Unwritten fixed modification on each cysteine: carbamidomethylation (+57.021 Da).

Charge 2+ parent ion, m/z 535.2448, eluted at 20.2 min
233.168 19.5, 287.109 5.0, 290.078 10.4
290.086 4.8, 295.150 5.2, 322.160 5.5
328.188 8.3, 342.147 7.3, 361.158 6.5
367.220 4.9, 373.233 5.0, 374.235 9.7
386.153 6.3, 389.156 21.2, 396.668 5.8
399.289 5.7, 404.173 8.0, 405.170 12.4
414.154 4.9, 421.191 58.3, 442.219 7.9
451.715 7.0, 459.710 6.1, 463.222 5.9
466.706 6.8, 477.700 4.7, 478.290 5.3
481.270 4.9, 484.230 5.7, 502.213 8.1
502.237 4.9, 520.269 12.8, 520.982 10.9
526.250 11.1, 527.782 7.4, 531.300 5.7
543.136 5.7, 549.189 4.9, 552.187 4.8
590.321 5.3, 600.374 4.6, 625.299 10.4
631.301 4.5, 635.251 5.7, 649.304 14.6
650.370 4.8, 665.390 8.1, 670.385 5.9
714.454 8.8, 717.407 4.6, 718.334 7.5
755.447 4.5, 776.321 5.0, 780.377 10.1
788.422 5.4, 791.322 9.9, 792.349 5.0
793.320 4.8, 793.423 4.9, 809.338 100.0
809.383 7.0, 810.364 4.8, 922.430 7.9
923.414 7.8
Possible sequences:
1. FICEVCNK	about even
2. FLCEVCNK	about even
Precursor neutral mass: 1068.475 Da
Assigned peaks (top candidate):
* 405.170 = y6^2
* 421.191 = b3 +FIC
* 649.304 = b5 +EV
* 809.338 = b6 +C
* 631.301 = b5-H2O
* 791.322 = b6-H2O
* 233.168 = a2
* 502.237 = internal ICEV

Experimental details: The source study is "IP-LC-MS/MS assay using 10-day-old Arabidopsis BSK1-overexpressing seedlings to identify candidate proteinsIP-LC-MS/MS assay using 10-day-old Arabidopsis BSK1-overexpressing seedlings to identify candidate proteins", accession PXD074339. Species sampled: Arabidopsis thaliana. The study seeks proteins that interact with the kinase BSK1 in Arabidopsis. Recorded for this sample: material: seedlings; time: 10 days; extract: anti-GFP immunoprecipitation. Proteolysis: trypsin. Fragmentation was carried out by CID, with timsTOF Pro as the instrument.